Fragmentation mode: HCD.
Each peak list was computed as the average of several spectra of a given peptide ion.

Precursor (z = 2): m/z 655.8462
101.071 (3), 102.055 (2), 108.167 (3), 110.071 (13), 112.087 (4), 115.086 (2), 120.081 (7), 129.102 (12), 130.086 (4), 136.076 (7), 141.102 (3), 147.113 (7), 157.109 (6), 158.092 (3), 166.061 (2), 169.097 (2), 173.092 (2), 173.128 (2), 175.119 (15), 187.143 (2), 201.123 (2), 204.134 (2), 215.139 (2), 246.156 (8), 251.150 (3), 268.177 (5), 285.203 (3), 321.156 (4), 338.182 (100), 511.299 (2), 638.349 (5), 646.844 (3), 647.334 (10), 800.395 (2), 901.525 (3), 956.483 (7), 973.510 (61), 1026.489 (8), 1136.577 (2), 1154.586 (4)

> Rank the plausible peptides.
RKPESIFDYR
Conf.: very high

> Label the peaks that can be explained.
338.182 [y2+], 973.510 [b8+], 175.119 [y1+], 647.334 [precursor-NH3++], 1026.489 [y8+], 956.483 [b8-NH3+], 136.076 [Imm-Y], 120.081 [Imm-F], 157.109 [y1-H2O+], 268.177 [b2-NH3+], 1154.586 [y9+], 321.156 [y2-NH3+], 112.087 [Imm-R-NH3], 646.844 [precursor-H2O++], 285.203 [b2+], 158.092 [y1-NH3+], 511.299 [b4+], 800.395 [y6+], 102.055 [Imm-E], 201.123 [internal SI], 173.128 [internal SI-CO], 1136.577 [b9+]